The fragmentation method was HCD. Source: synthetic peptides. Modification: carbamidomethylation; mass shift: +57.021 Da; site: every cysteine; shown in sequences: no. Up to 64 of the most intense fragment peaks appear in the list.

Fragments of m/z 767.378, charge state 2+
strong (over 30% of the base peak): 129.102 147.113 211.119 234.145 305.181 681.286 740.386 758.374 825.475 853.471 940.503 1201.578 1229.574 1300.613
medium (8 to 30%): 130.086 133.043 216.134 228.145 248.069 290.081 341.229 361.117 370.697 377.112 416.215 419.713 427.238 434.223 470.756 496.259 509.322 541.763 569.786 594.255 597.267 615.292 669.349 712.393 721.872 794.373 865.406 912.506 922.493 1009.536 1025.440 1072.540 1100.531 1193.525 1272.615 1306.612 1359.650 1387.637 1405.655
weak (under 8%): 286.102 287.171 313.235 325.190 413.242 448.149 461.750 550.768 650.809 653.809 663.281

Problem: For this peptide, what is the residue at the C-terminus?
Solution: K, lysine.

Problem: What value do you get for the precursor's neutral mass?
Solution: The neutral mass is 1532.741 Da, from (m/z − 1.00728) × 2.

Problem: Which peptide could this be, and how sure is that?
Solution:
- ARLPACALSCEASK, probability 99%

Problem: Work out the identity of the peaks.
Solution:
129.102 y1-H2O
130.086 y1-NH3
133.043 immonium C(cam)
147.113 y1
211.119 b2-NH3
216.134 y2-H2O
228.145 b2
234.145 y2
248.069 internal SC
287.171 y3-H2O
290.081 internal CE
305.181 y3
313.235 a3
341.229 b3
361.117 internal CEA
370.697 b7++
377.112 internal SCE
416.215 y4-H2O
427.238 b8++
434.223 y4
448.149 internal SCEA
461.750 b9-H2O++
470.756 b9++
509.322 b5
541.763 b10-H2O++
550.768 b10++
594.255 y5
597.267 y11++
615.292 b11++
650.809 b12++
653.809 y12++
663.281 y6-H2O
669.349 b6
681.286 y6
712.393 a7
740.386 b7
758.374 prec-H2O++
794.373 y7
825.475 a8
853.471 b8
865.406 y8
912.506 a9
922.493 b9-H2O
940.503 b9
1025.440 y9
1072.540 a10
1100.531 b10
1193.525 y11
1201.578 a11
1229.574 b11
1272.615 a12
1300.613 b12
1306.612 y12
1359.650 a13
1387.637 b13

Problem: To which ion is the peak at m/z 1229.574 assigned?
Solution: For m/z 1229.574, the assignment is b11: the first 11 residues (ARLPACALSCE), charge 1+.

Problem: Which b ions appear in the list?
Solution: b2, b3, b5, b6, b7, b8, b9, b10, b11, b12 and b13.

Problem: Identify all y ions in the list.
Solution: y1, y2, y3, y4, y5, y6, y7, y8, y9, y11 and y12.